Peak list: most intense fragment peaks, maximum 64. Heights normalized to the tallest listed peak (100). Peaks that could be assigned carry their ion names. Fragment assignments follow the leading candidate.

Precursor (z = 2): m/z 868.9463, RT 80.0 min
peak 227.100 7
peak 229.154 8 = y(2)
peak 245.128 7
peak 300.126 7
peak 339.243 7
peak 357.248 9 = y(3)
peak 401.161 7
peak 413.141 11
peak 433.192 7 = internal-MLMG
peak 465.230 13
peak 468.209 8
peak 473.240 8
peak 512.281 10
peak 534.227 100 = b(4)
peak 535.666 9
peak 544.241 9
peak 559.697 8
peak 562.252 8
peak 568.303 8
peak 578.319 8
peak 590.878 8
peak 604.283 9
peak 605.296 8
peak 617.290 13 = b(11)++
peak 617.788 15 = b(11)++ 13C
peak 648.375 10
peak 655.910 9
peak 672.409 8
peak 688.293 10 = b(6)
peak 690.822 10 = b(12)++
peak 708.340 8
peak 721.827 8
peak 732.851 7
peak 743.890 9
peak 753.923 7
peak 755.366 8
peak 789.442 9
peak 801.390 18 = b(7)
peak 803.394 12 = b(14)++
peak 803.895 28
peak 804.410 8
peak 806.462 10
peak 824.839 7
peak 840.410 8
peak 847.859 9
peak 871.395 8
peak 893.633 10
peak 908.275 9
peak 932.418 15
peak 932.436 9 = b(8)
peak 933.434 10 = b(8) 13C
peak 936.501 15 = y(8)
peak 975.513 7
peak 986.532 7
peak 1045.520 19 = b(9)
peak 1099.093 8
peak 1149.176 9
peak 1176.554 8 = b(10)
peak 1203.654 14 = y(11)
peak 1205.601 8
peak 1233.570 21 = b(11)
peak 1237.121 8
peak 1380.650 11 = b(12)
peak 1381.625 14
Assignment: RFDDPGLMLMGFKPL (99%)
Calculated monoisotopic mass: 1735.8790 Da; Mass error: -0.5 ppm; Explained intensity: 43%; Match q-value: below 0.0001; From protein: X-ray repair cross-complementing protein 6 (XRCC6, P12956); Organism: Homo sapiens; Observed mass: 1735.878 Da; Residues whose order the peaks leave open: R1-D4, P5-G6

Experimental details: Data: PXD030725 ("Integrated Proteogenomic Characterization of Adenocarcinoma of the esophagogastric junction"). Sample organism: Homo sapiens. Sample details: material: esophagogastric junction tissue. Cleavage enzyme: trypsin. Acquisition was done on autoflex.